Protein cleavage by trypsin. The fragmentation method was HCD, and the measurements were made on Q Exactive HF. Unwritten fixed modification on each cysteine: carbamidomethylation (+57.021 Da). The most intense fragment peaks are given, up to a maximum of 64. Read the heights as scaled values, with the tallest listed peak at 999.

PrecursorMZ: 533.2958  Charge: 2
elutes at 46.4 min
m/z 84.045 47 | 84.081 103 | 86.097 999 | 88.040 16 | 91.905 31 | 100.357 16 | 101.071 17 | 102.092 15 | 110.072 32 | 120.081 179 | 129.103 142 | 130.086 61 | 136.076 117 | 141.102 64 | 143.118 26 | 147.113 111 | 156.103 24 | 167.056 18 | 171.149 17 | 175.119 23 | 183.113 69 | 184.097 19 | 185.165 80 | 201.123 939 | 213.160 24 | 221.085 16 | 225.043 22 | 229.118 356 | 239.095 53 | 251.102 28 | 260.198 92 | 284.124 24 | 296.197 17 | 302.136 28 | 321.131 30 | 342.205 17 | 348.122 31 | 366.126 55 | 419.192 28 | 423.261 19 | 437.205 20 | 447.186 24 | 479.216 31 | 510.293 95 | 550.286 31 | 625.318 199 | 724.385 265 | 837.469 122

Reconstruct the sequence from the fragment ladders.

Neutral precursor mass: 1064.577 Da, from m/z 533.2958 at charge 2+.

Take water plus a proton (19.018) as the start and read the y series from the C-terminus:
y1 147.113: +128.095 = K
y2 260.198: +113.085 = L/I
y3 423.261: +163.063 = Y
y4 510.293: +87.032 = S
y5 625.318: +115.025 = D
y6 724.385: +99.067 = V
y7 837.469: +113.084 = L/I
Subtracting the last y ion from MH+: 228.12 = a gap consistent with D + L/I, or E + V

b series, N-terminal end first, starting from the mass of a proton (1.007):
b2 229.118: +228.111 = a gap consistent with D + L/I, or E + V, or M + P
b3 342.205: +113.087 = L/I

These singly charged ions give only part of the sequence: [gap 228.111]LVDSYLK. I and L are not distinguished.

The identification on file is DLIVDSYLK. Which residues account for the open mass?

DL accounts for the 228.111 gap (calc. 228.111).
Peptide mass: 1064.575 Da (calculated).

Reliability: confident
Identified fragments: imm. K-NH3 84.081; imm. L/I 86.097; a1 88.040; y1-H2O 129.103; y1-NH3 130.086; imm. Y 136.076; y1 147.113; int(IV-CO) 185.165; a2 201.123; int(IV) 213.160; b2 229.118; int(SY) 251.102; y2 260.198; int(VDS-H2O) 284.124; int(VDS) 302.136; b3 342.205; y3 423.261; int(DSYL) 479.216; y4 510.293; y5 625.318; y6 724.385; y7 837.469